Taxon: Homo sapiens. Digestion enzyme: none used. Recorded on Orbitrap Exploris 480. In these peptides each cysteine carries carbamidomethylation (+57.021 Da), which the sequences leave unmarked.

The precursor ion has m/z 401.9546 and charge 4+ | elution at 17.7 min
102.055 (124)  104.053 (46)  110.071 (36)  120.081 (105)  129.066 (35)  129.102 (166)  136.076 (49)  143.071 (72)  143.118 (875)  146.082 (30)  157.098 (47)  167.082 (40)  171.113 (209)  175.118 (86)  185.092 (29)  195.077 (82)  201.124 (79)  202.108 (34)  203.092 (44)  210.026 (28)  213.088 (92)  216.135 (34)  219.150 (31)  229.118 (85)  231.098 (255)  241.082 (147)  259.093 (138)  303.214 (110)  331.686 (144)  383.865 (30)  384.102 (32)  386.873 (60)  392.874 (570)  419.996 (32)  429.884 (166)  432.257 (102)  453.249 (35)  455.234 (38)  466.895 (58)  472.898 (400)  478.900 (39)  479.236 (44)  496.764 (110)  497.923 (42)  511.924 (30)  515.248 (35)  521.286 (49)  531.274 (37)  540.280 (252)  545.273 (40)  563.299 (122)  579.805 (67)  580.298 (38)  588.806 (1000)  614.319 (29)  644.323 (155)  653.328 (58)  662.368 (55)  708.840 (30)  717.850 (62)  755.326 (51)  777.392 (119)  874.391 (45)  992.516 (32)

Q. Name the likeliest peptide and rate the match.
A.
1. AVEEPSSKDVMEKR	99%

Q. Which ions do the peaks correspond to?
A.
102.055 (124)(imm E)  104.053 (46)(imm M)  110.071 (36)(unassigned)  120.081 (105)(unassigned)  129.066 (35)(unassigned)  129.102 (166)(unassigned)  136.076 (49)(unassigned)  143.071 (72)(unassigned)  143.118 (875)(a2)  146.082 (30)(unassigned)  157.098 (47)(int(PS-CO))  167.082 (40)(int(PS-H2O))  171.113 (209)(b2)  175.118 (86)(y1)  185.092 (29)(int(PS))  195.077 (82)(unassigned)  201.124 (79)(int(VE-CO))  202.108 (34)(unassigned)  203.092 (44)(unassigned)  210.026 (28)(unassigned)  213.088 (92)(unassigned)  216.135 (34)(int(SK))  219.150 (31)(unassigned)  229.118 (85)(int(VE))  231.098 (255)(int(EE-CO))  241.082 (147)(int(EE-H2O))  259.093 (138)(int(EE))  303.214 (110)(y2)  331.686 (144)(y5++)  383.865 (30)(unassigned)  384.102 (32)(unassigned)  386.873 (60)(unassigned)  392.874 (570)(y10+++)  419.996 (32)(unassigned)  429.884 (166)(unassigned)  432.257 (102)(y3)  453.249 (35)(y7++)  455.234 (38)(unassigned)  466.895 (58)(unassigned)  472.898 (400)(unassigned)  478.900 (39)(y12+++)  479.236 (44)(y12+++ 13C)  496.764 (110)(y8++)  497.923 (42)(unassigned)  511.924 (30)(y13+++)  515.248 (35)(int(PSSKD))  521.286 (49)(unassigned)  531.274 (37)(y9-H2O++)  540.280 (252)(y9++)  545.273 (40)(unassigned)  563.299 (122)(y4)  579.805 (67)(y10-H2O++)  580.298 (38)(y10-NH3++)  588.806 (1000)(y10++)  614.319 (29)(int(PSSKDV))  644.323 (155)(y11-H2O++)  653.328 (58)(y11++)  662.368 (55)(y5)  708.840 (30)(y12-H2O++)  717.850 (62)(y12++)  755.326 (51)(unassigned)  777.392 (119)(y6)  874.391 (45)(unassigned)  992.516 (32)(y8)

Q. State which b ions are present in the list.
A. b2.